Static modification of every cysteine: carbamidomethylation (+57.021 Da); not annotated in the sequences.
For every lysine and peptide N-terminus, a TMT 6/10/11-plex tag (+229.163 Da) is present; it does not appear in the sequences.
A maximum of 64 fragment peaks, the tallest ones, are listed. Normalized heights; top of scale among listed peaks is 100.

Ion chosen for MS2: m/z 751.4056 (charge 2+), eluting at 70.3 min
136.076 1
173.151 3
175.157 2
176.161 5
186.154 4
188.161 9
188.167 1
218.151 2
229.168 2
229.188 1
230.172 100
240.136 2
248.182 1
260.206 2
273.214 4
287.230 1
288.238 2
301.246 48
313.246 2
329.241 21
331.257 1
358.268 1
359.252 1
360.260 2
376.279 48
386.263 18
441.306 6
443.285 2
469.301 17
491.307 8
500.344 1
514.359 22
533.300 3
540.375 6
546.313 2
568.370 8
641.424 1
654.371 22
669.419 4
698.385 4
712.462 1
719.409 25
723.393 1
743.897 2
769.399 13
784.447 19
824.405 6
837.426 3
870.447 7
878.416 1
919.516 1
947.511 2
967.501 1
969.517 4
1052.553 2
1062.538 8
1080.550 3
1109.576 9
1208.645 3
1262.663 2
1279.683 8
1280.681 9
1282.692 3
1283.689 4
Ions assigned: 136.08 = immonium Y, 230.17 = whole tag, 301.25 = a1, 329.24 = b1, 358.27 = a2, 359.25 = y1-NH3, 376.28 = y1, 386.26 = b2, 469.30 = b3-CH4SO, 491.31 = y2, 533.30 = b3, 568.37 = b4-CH4SO, 654.37 = y3, 669.42 = b5-CH4SO, 719.41 = prec-CH4SO++, 769.40 = y4, 784.45 = b6-CH4SO, 870.45 = y5, 947.51 = b7-CH4SO, 969.52 = y6, 1052.55 = y7-CH4SO, 1062.54 = b8-CH4SO, 1109.58 = y8-CH4SO
Possible identities: {"VGM[Oxidation]VTDYDK": "99%"}
Calculated monoisotopic mass: 1500.7900 Da
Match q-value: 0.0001
From protein: DNA-directed RNA polymerase subunit alpha (rpoA, B8G1Z4)
Position in protein: 185-193
Taxon: Desulfitobacterium hafniense
Observed mass: 1500.797 Da
Order taken from the database: none

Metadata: The sample was taken from Desulfitobacterium hafniense DCB-2. enzyme=trypsin. Recorded with HCD fragmentation (instrument: Orbitrap Fusion Lumos).